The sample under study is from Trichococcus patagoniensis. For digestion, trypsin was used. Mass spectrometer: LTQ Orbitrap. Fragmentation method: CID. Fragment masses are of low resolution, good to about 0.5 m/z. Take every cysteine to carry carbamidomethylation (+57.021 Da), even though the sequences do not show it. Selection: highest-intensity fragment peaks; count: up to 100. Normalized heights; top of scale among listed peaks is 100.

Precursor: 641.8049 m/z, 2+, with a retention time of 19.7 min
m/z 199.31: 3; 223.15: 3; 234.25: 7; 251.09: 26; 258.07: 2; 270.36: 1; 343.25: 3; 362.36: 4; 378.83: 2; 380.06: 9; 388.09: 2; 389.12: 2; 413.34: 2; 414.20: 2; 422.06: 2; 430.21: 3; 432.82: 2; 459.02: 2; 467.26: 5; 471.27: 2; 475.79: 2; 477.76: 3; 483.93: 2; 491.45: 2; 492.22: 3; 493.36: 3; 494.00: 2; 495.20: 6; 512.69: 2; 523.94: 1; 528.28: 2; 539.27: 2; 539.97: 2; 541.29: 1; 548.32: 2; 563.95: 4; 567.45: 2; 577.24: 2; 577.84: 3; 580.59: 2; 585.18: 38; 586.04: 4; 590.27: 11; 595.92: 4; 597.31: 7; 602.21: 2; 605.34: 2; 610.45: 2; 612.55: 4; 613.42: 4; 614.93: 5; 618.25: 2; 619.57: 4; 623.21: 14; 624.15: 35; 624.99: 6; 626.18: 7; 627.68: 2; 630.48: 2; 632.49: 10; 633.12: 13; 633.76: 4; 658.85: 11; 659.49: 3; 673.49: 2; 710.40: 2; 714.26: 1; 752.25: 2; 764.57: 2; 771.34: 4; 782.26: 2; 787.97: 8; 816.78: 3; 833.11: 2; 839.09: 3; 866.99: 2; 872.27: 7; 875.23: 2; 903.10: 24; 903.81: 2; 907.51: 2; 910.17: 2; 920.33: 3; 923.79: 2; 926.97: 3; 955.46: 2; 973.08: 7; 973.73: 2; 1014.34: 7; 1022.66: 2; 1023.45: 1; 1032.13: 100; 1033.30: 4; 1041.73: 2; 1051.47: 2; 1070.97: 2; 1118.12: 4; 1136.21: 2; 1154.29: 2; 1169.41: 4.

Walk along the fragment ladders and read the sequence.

The precursor's neutral mass is 1281.595 Da, given m/z 641.8049 and charge 2+.

y series read C-terminus first; origin at water plus a proton (19.018):
y? 658.85: +639.83 = a gap of unknown composition
y? 903.10: +244.25 = possibly D + E, or F + P, or L/I + M, or M(+15.99) + P (order not shown)
y? 1032.13: +129.03 = E
y? 1169.41: +137.28 = H
From the last y ion to the intact peptide (MH+): 113.19 = L/I

b series from the N-terminal end, starting value H+ (1.007):
b2 251.09: +250.08 = possibly H + L/I, or S + Y (order not shown)
b3 380.06: +128.97 = E
b5 624.15: +244.09 = possibly D + E, or F + P, or L/I + M, or M(+15.99) + P (order not shown)
b7 872.27: +248.12 = possibly F + T, or M(+15.99) + T (order not shown)
b8 973.08: +100.81 = T
b9 1136.21: +163.13 = Y
Interval from the last b ion to the full peptide (MH+ less H2O): 128.38 = K/Q

That gives LHE[244.09][248.12]TY(K/Q); these steps do not settle the rest. Any L could be I.

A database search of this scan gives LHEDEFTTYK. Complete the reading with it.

Gap 244.09 -> DE (244.070)
Gap 248.12 -> FT (248.116)
The peptide's calculated mass is 1281.588 Da.

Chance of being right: 99%
Identified fragments: 251.09 -> b(2)+; 380.06 -> b(3)+; 585.18 -> y(9)++; 624.15 -> b(5)+; 624.99 -> b(5)+ isotope; 632.49 -> precursor-H2O++; 658.85 -> y(5)+; 872.27 -> b(7)+; 903.10 -> y(7)+; 973.08 -> b(8)+; 1014.34 -> y(8)-H2O+; 1032.13 -> y(8)+; 1033.30 -> y(8)+ isotope; 1136.21 -> b(9)+; 1169.41 -> y(9)+